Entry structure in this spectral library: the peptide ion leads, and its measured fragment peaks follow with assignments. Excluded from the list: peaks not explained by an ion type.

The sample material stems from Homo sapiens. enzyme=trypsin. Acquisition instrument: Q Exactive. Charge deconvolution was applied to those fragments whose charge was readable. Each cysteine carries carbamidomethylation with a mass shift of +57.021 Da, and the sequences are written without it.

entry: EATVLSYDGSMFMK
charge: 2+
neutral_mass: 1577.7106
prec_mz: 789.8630
#mz	intensity	label
173.092	148	a_2+
173.128	234	internal TV-CO
183.077	144	b_2-H2O+
183.114	26	internal TV-H2O
185.164	38	internal VL-CO
201.087	207	b_2+
201.123	149	internal TV
213.160	29	internal VL
278.153	44	y_2+
284.124	546	b_3-H2O+
302.134	341	b_3+
314.208	28	internal TVL
373.208	92	a_4+
383.191	402	b_4-H2O+
401.203	77	b_4+
425.220	233	y_3+
496.278	32	b_5-H2O+
556.262	44	y_4+
583.307	23	b_6-H2O+
601.316	108	b_6+
643.294	31	y_5+
700.315	331	y_6+
815.341	250	y_7+
978.400	421	y_8+
1065.435	999	y_9+
1161.495	28	y_10-NH3+
1178.525	728	y_10+
1260.562	26	y_11-NH3+
1378.636	61	y_12+
Certainty: 0.99

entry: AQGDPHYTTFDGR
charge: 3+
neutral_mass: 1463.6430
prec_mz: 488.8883
#mz	intensity	label
110.071	462	imm. H
112.087	27	imm. R-NH3
120.081	250	imm. F
136.076	422	imm. Y
158.092	68	y_1-NH3+
172.107	40	a_2+
175.119	185	y_1+
183.076	431	b_2-NH3+
200.103	345	b_2+
207.124	319	internal PH-CO
215.115	24	y_2-NH3+
232.140	942	y_2+
235.119	999	internal PH
273.135	74	internal HY-CO
301.129	93	internal HY
347.167	72	y_3+
355.124	68	b_4-NH3+
398.181	41	internal PHY
407.166	34	internal GDPH
494.234	76	y_4+
538.247	39	y_9-H2O++
595.280	91	y_5+
688.794	68	y_12-NH3++
696.329	456	y_6+
859.394	727	y_7+
996.452	380	y_8+
1093.503	272	y_9+
Certainty: 0.99

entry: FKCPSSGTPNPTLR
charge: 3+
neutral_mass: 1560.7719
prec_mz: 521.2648
#mz	intensity	label
120.081	277	imm. F
131.081	23	internal GT-CO
133.043	144	imm. C(cam)
159.076	31	internal GT
171.113	27	internal TP-CO
175.119	149	y_1+
184.108	128	internal PN-CO
199.107	28	internal TP
212.103	425	internal PN
243.655	89	y_4++
276.172	47	b_2+
288.201	40	y_2+
329.143	25	internal PSSG
345.122	38	internal CPS
389.249	40	y_3+
430.193	34	internal PSSGT
436.200	52	b_3+
468.292	44	y_4-H2O+
469.276	41	y_4-NH3+
486.303	999	y_4+
600.344	172	y_5+
697.398	767	y_6+
746.323	26	b_7-H2O+
865.380	72	b_8+
Certainty: 0.99

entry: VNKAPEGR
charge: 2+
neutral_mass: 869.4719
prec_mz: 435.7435
#mz	intensity	label
70.066	437	imm. P
72.081	449	imm. V
84.045	103	imm. E-H2O
84.081	93	imm. K-NH3
87.055	101	imm. N
102.055	121	imm. E
112.087	52	imm. R-NH3
141.102	154	internal AP-CO
158.092	16	y_1-NH3+
169.097	183	internal AP
175.119	69	y_1+
186.123	999	a_2+
214.118	147	b_2+
229.621	54	y_4++
232.139	77	y_2+
361.184	64	y_3+
458.235	71	y_4+
640.341	102	y_6-NH3+
657.368	585	y_6+
Certainty: 0.98

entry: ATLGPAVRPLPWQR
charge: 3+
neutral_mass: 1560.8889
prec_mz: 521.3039
#mz	intensity	label
145.097	419	a_2+
155.081	146	b_2-H2O+
171.113	29	internal LG
173.092	276	b_2+
175.118	270	y_1+
187.144	185	internal TL-CO
197.129	61	internal TL-H2O
215.139	50	internal TL
268.166	64	b_3-H2O+
286.150	40	y_2-NH3+
325.187	30	b_4-H2O+
526.318	28	y_8++
561.835	30	y_9++
586.307	47	y_4+
686.900	29	y_12-NH3++
745.934	44	y_13++
796.447	113	y_6+
1219.703	433	y_10+
1276.728	999	y_11+
1389.810	639	y_12+
Certainty: 0.99

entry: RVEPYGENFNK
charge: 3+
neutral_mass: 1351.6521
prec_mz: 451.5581
#mz	intensity	label
102.055	182	imm. E
112.087	54	imm. R-NH3
120.081	163	b_2-NH3++
129.102	203	y_1-H2O+
130.086	23	y_1-NH3+
131.081	42	y_2++
136.076	999	imm. Y
147.113	75	y_1+
159.076	64	internal GE-CO
187.071	72	internal GE
193.114	17	b_3++
226.082	39	internal EN-H2O
228.182	40	a_2+
233.127	84	b_4-NH3++
234.123	41	internal NF-CO
244.093	23	internal EN
244.129	64	y_2-NH3+
256.176	157	b_2+
261.155	163	y_2+
262.119	68	internal NF
301.114	81	internal GEN
357.223	93	a_3+
367.209	67	b_3-H2O+
385.219	816	b_3+
408.225	83	y_3+
448.180	24	internal GENF
465.245	22	b_4-NH3+
482.272	551	b_4+
522.267	137	y_4+
617.341	78	a_5+
645.336	53	b_5+
651.313	22	y_5+
702.353	89	b_6+
708.330	268	y_6+
871.397	24	y_7+
Certainty: 0.99